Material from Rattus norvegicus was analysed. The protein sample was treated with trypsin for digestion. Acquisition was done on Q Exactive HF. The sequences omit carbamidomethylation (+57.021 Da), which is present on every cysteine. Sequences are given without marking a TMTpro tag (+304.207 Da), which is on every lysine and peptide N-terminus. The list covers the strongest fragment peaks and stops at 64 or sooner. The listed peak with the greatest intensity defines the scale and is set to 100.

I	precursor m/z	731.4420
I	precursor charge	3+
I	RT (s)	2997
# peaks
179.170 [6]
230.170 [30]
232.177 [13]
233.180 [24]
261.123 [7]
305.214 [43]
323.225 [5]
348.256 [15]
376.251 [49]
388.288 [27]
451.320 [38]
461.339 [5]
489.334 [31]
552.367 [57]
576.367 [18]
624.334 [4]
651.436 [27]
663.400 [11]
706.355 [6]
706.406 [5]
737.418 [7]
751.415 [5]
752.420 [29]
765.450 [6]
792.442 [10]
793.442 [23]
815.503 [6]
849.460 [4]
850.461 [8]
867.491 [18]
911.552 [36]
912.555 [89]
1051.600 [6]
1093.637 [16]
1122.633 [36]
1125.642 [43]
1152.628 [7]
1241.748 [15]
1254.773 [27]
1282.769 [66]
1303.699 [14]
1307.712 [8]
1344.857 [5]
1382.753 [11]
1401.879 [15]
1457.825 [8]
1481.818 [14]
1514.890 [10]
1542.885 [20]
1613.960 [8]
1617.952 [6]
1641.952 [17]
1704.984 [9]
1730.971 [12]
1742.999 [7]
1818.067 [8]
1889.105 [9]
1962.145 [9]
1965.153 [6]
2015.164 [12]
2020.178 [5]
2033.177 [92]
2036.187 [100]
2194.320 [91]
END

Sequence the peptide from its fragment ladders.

The precursor sits at m/z 731.4420 with charge 3+, so the neutral mass is 2191.304 Da.

y series (read from the C-terminus; start 19.018, water plus a proton):
y1 451.320: +432.302 = K(+304.21)
y2 552.367: +101.047 = T
y3 651.436: +99.069 = V
y5 911.552: +260.116 = a gap that may be L/I + M(+15.99), or P + Y (this step gives no order)
The whole peptide (MH+) lies 1280.76 above the last y ion, matching a gap (residues unknown)

b series (read from the N-terminus; start 1.007, a proton):
b1 376.251: +375.244 = A with the terminal +304.21
b2 489.334: +113.083 = L/I
b3 576.367: +87.033 = S
b4 663.400: +87.033 = S
b5 792.442: +129.042 = E
b6 849.460: +57.018 = G

The complement of y 911.552 lies 432.31 from b 849.460: K(+304.21)

Partial sequence: ALSSEGK[gap 260.116]VTK. L stands for leucine or isoleucine, which have the same mass.

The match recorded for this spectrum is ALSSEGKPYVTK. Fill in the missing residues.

260.116 Da is PY, whose residues add up to 260.116.
Peptide mass: 2191.303 Da (calculated).

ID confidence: 99%
Explained peaks:
305.214: whole tag
348.256: a1
376.251: b1
451.320: y1
461.339: a2
489.334: b2
552.367: y2
576.367: b3
651.436: y3
663.400: b4
706.406: internal-SEGK
792.442: b5
849.460: b6
911.552: y5